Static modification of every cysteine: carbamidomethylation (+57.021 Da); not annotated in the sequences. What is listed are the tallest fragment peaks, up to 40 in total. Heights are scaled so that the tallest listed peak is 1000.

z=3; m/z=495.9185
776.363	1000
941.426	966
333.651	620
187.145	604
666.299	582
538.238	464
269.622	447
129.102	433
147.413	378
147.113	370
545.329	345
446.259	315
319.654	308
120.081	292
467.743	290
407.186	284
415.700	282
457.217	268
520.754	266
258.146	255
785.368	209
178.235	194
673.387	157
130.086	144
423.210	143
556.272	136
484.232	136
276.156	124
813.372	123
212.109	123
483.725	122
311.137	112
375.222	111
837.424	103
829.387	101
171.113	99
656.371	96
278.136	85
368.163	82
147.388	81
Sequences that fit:
1. REHDQFQVAVEK, 99%
Chemical formula: C64H100N20O21
Theoretical neutral mass: 1484.7372 Da
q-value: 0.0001
Precursor neutral mass: 1484.734 Da
Assignments: y(1) (147.11), y(2) (276.16), y(3) (375.22), y(4) (446.26), y(5) (545.33), y(6) (673.39), b(3) (423.21), b(3)^2 (212.11), b(4) (538.24), b(4)^2 (269.62), b(5) (666.30), b(5)^2 (333.65), b(6) (813.37), b(6)^2 (407.19), b(7) (941.43), b(8)^2 (520.75), b(9)^2 (556.27), y(1)-18 (129.10), y(1)-17 (130.09), y(2)-18 (258.15), y(6)-17 (656.37), a(6) (785.37), int. VA (171.11), immonium F (120.08)

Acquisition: The study's record names Spodoptera frugiperda and Trichoplusia ni. Recorded for this sample: strain: High Five; material: cells; extract: tryptic peptides, high pH reversed-phase prefractionated; method: MaxQuant Andromeda peak list, HCD FTMS. Peptides were produced with trypsin as the protease. The peak lists were processed by MaxQuant, which moves fragments of known charge to their 1+ m/z.